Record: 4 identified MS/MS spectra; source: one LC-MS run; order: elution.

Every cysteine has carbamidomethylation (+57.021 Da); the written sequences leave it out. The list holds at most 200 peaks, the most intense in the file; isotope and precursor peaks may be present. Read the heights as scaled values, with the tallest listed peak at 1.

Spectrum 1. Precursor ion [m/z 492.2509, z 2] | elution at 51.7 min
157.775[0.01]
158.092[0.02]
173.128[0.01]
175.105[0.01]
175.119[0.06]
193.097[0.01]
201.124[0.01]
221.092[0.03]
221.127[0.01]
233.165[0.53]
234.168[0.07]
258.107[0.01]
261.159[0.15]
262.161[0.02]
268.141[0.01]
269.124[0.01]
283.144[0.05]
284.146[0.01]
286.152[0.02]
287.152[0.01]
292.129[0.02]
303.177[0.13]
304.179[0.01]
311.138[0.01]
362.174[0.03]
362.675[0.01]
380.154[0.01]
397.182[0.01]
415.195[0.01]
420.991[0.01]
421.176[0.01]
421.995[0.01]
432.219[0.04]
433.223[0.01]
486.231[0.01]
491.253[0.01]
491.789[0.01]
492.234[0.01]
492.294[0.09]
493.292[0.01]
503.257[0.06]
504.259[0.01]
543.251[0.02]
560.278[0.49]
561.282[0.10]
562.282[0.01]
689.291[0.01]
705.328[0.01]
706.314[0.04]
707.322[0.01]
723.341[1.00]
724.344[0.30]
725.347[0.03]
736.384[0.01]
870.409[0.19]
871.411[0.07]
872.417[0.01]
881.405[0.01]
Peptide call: LFYGAEQR, probability 0.99
Chemical formula: C45H66N12O13
Error: +0.0 ppm
Fragment matches:
  158.092 y1-17
  175.119 y1
  193.097 internal-YG-28
  221.092 internal-YG
  233.165 a2
  234.168 a2 M+1
  258.107 internal-EQ
  261.159 b2
  262.161 b2 M+1
  283.144 internal-FY-28
  284.146 internal-FY-28 M+1
  286.152 y2-17
  287.152 y2-17 M+1
  292.129 internal-YGA
  303.177 y2
  304.179 y2 M+1
  311.138 internal-FY
  362.174 y6^2+
  362.675 y6^2+ M+1
  415.195 y3-17
  432.219 y3
  433.223 y3 M+1
  486.231 y4-17
  503.257 y4
  504.259 y4 M+1
  543.251 y5-17
  560.278 y5
  561.282 y5 M+1
  562.282 y5 M+2
  705.328 y6-18
  706.314 y6-17
  707.322 y6-17 M+1
  723.341 y6
  724.344 y6 M+1
  725.347 y6 M+2
  870.409 y7
  871.411 y7 M+1
  872.417 y7 M+2

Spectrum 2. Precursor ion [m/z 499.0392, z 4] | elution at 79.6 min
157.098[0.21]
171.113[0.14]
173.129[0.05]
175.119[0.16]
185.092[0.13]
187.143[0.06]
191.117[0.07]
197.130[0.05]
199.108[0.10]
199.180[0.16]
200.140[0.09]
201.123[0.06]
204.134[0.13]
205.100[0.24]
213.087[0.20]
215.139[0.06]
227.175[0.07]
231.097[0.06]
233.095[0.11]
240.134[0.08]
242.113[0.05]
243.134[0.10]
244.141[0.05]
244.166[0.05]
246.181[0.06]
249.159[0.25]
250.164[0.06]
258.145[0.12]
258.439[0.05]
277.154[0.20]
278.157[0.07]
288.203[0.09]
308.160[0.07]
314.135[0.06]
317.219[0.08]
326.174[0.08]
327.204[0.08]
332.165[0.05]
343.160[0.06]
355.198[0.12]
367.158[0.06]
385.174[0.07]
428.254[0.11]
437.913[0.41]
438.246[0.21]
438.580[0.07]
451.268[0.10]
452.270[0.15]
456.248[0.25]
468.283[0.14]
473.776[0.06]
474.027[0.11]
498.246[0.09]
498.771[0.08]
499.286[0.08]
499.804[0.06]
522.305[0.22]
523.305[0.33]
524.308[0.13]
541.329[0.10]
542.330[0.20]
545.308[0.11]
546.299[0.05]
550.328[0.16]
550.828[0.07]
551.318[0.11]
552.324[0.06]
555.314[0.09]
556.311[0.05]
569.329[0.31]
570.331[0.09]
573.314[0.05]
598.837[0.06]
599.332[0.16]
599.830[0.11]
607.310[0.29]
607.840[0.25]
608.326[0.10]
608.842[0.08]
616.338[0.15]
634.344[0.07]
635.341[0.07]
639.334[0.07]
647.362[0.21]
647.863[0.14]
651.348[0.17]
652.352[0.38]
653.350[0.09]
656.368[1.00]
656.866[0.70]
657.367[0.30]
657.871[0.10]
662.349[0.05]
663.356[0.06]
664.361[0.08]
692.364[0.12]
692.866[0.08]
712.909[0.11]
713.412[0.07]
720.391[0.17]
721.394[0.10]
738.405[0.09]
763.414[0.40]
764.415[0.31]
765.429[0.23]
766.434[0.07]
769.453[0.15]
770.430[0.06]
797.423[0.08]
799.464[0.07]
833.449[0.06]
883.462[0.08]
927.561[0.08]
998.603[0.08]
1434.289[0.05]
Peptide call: TPSGIIIPDTAKEKPQLGK, probability 0.99
Chemical formula: C89H153N23O28
Error: +1.1 ppm
Fragment matches:
  171.113 a2
  199.108 b2
  204.134 y2
  242.113 internal-PSG
  258.145 a3
  314.135 internal-PDT
  317.219 y3
  326.174 internal-IPD
  327.204 y6-17^2+
  343.160 b4
  355.198 internal-EKP
  385.174 internal-PDTA
  428.254 y4-17
  437.913 y12^3+
  438.246 y12^3+ M+1
  438.580 y12^3+ M+2
  456.248 b5
  468.283 internal-PSGII
  473.776 y18^4+
  474.027 y18^4+ M+1
  541.329 y10-18^2+
  542.330 y5
  550.328 y10^2+
  550.828 y10^2+ M+1
  551.318 b6-18
  552.324 b6-18 M+1
  569.329 b6
  570.331 b6 M+1
  598.837 y11-18^2+
  599.332 y11-17^2+
  599.830 y11-17^2+ M+1
  607.840 y11^2+
  647.362 y12-18^2+
  647.863 y12-18^2+ M+1
  656.368 y12^2+
  656.866 y12^2+ M+1
  657.367 y12^2+ M+2
  657.871 y12^2+ M+3
  712.909 y13^2+
  713.412 y13^2+ M+1
  769.453 y14^2+
  799.464 y7
  927.561 y8
  998.603 y9

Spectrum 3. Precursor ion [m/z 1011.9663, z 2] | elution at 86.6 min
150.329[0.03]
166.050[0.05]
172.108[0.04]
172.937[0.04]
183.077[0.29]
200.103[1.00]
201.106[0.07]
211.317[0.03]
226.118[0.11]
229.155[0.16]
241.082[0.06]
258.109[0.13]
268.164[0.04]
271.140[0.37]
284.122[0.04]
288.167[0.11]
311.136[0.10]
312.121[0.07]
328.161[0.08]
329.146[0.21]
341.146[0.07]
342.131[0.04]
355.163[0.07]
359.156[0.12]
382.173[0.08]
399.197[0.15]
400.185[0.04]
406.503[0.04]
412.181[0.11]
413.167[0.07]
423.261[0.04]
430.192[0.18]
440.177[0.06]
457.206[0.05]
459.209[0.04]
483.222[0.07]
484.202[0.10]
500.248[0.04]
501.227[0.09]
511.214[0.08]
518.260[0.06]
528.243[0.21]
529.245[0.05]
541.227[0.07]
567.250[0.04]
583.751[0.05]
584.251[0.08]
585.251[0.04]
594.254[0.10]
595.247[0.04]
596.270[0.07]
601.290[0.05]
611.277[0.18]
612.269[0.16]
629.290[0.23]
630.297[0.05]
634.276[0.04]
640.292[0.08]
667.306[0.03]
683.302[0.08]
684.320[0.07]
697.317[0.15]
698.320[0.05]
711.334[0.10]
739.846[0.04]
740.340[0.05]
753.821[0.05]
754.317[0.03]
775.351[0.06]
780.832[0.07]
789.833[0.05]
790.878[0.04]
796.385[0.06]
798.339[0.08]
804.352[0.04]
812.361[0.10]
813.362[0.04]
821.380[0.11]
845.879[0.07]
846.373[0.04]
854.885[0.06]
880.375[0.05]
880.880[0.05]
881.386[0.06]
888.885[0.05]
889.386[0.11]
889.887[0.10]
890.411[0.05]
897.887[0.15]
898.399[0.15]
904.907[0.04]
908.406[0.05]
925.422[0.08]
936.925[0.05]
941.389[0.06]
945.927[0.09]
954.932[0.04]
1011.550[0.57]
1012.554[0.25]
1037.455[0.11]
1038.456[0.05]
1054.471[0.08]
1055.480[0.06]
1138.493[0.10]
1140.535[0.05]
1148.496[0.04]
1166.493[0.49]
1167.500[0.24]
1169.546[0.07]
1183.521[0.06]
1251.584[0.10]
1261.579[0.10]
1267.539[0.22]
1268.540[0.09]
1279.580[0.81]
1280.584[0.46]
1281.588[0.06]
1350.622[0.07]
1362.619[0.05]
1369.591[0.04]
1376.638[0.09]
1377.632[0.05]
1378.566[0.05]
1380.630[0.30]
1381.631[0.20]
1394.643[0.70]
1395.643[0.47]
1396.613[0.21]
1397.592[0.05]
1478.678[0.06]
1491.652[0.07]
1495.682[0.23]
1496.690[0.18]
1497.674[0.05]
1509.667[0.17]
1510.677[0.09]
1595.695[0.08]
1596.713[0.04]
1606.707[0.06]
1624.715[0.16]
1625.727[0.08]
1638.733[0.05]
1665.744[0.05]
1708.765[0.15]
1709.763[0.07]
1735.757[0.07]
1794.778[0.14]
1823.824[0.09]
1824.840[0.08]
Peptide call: AQAQETPQEEVTHSEELP, probability 0.99
Chemical formula: C84H131N23O35
Error: +0.1 ppm
Fragment matches:
  172.108 a2
  183.077 b2-17
  200.103 b2
  201.106 b2 M+1
  226.118 internal-PQ
  229.155 y2
  258.109 internal-QE
  271.140 b3
  311.136 internal-AQE-18
  328.161 internal-QAQ
  329.146 internal-AQE
  341.146 internal-QET-18
  355.163 internal-PQE
  359.156 internal-QET
  382.173 b4-17
  399.197 b4
  430.192 internal-AQET
  457.206 internal-QAQE
  459.209 internal-EEVT
  484.202 internal-PQEE
  500.248 a5
  511.214 b5-17
  528.243 b5
  529.245 b5 M+1
  601.290 a6
  611.277 b6-18
  612.269 b6-17
  629.290 b6
  630.297 b6 M+1
  640.292 y11-18^2+
  684.320 internal-PQEEVT
  711.334 y6
  739.846 y13-17^2+
  804.352 y14-17^2+
  888.885 b16-18^2+
  889.386 b16-17^2+
  889.887 b16-17^2+ M+1
  897.887 b16^2+
  945.927 b17-17^2+
  1169.546 y10
  1279.580 y11-18
  1280.584 y11-18 M+1
  1281.588 y11-18 M+2
  1376.638 y12-18
  1377.632 y12-18 M+1
  1394.643 y12
  1395.643 y12 M+1
  1478.678 y13-17
  1495.682 y13
  1496.690 y13 M+1
  1606.707 y14-18
  1624.715 y14
  1625.727 y14 M+1
  1665.744 b15
  1735.757 y15-17
  1794.778 b16
  1823.824 y16
  1824.840 y16 M+1

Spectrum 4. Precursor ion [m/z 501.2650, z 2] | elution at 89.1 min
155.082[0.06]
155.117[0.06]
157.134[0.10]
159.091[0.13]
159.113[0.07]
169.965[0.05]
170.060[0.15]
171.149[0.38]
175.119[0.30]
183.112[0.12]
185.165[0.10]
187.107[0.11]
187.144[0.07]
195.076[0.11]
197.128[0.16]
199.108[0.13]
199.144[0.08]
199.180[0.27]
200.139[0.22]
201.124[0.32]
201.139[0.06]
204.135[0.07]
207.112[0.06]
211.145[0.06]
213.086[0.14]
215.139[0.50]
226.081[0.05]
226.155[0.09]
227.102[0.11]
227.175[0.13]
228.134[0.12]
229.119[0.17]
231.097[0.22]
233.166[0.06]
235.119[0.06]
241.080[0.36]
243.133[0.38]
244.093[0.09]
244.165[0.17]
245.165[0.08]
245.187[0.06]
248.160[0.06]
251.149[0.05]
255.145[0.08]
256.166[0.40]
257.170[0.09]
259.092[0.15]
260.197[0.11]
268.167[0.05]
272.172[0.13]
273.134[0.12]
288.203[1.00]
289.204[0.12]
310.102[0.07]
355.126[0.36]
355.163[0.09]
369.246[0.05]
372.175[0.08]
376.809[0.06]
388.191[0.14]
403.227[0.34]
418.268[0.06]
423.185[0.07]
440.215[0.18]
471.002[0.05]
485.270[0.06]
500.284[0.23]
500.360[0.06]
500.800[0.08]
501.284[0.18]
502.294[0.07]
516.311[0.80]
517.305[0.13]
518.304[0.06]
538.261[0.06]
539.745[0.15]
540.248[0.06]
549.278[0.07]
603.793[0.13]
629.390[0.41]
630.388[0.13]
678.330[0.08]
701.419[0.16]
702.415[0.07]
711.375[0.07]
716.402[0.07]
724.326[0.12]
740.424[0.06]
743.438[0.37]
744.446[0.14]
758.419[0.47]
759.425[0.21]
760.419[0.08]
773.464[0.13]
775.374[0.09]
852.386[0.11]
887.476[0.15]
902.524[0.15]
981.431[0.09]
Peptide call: EENILDLR, probability 0.99
Chemical formula: C42H72N12O16
Error: -3.5 ppm
Fragment matches:
  175.119 y1
  231.097 a2
  241.080 b2-18
  259.092 b2
  288.203 y2
  289.204 y2 M+1
  355.126 b3-18
  403.227 y3
  516.311 y4
  629.390 y5
  630.388 y5 M+1
  743.438 y6
  744.446 y6 M+1

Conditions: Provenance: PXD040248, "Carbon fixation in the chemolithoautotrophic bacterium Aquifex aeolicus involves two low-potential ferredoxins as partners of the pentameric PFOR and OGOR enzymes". The sample derives from Aquifex aeolicus. Recorded for this sample: strain: VF5; material: cells; medium: SME mineral medium with thiosulfate under H2/CO2; time: late exponential phase; extract: total protein extract (5% SDS), S-Trap digestion. Proteolytic enzyme: trypsin. The instrument was Q Exactive, and the fragmentation method was HCD.